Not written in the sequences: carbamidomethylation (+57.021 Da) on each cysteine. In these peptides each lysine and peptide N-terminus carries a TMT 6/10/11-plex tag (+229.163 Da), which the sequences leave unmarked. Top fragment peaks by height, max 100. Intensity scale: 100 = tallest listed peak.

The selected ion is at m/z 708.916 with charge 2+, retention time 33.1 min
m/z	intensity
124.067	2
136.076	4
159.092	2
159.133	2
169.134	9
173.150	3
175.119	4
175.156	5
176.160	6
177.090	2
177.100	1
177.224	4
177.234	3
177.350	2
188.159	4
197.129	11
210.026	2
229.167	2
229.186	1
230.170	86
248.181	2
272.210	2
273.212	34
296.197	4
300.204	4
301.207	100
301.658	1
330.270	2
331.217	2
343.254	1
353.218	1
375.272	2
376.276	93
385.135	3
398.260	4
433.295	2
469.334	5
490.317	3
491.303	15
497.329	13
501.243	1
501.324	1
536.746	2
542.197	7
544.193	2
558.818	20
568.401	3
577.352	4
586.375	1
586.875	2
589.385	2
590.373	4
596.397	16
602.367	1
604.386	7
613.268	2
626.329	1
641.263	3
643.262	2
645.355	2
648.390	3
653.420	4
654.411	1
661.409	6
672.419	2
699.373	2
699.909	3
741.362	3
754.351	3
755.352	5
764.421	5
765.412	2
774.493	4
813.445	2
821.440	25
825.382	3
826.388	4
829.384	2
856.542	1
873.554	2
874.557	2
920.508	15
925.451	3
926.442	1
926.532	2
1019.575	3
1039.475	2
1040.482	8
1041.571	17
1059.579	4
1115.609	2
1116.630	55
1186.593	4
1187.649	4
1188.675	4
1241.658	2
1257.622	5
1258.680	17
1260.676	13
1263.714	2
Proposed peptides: {"APVVGCLDK": 0.99}
Monoisotopic mass: 1415.8212 Da
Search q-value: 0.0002
Source protein: D-galactarate dehydratase (DQK91_14340, A0A6P1ZDD1)
Protein positions: 258-266
Taxon: Oceanidesulfovibrio marinus
Observed mass: 1415.817 Da
Peak identities: 301.21 = b1, 376.28 = y1, 230.17 = whole tag, 1116.63 = y8, 273.21 = a1, 821.44 = y5, 558.82 = y8(2+), 596.40 = b4, 491.30 = y2, 920.51 = y6, 497.33 = b3, 197.13 = internal PV, 169.13 = internal PV-28, 604.39 = y3, 469.33 = a3, 764.42 = y4, 398.26 = b2, 653.42 = b5, 296.20 = internal PVV, 568.40 = a4, 1019.58 = y7, 699.91 = prec-18(2+), 813.45 = b6, 926.53 = b7, 586.38 = y3-18, 626.33 = internal PVVGCL, 353.22 = internal PVVG

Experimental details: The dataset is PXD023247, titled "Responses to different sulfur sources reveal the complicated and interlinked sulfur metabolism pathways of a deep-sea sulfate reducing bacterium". Source organism: Oceanidesulfovibrio marinus. The protease used was trypsin. Measured on Q Exactive Plus (HCD).